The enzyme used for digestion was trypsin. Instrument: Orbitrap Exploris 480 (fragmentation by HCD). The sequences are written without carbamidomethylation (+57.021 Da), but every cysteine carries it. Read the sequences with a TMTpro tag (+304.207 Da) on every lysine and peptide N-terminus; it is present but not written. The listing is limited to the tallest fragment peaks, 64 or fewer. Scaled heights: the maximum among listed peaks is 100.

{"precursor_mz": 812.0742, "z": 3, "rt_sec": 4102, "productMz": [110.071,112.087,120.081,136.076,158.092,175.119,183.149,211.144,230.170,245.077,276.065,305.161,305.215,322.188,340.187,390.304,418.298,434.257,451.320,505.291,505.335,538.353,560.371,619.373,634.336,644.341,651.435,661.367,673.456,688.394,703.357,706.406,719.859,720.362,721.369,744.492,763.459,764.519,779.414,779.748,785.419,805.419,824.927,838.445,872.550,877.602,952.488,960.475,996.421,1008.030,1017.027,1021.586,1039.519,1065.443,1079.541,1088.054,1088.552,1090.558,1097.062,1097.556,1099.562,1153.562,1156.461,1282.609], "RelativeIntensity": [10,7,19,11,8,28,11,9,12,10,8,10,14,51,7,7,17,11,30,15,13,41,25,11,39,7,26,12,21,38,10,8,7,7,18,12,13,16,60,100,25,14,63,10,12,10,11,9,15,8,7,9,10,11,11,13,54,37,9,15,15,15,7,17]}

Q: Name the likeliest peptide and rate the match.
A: LSNS[+79.9663]PLRENSFGSPLEFR
Probability correct: 99%

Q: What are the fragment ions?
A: y1 (175.119); y2 (322.188); y5 (661.367); y7 (805.419); y8 (952.488); y9 (1039.519); y10 (1153.562); y11 (1282.609); y12 2+ (719.859); y14 2+ (824.927); b1 (418.298); b2 (505.335); b3 (619.373); y1-NH3 (158.092); y2-NH3 (305.161); y5-NH3 (644.341); b4-H3PO4 (688.394); b13-H3PO4 2+ (838.445); b16-H3PO4 2+ (1008.030); a1 (390.304); precursor-H3PO4 3+ (779.414); internal-PLE (340.187); immonium R-NH3 (112.087); immonium F (120.081); whole tag (305.215); y12 2+ 13C (720.362); precursor-H3PO4 3+ 13C (779.748)

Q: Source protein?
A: Serine/arginine repetitive matrix protein 2 (SRRM2, Q9UQ35), residues 1317 to 1334.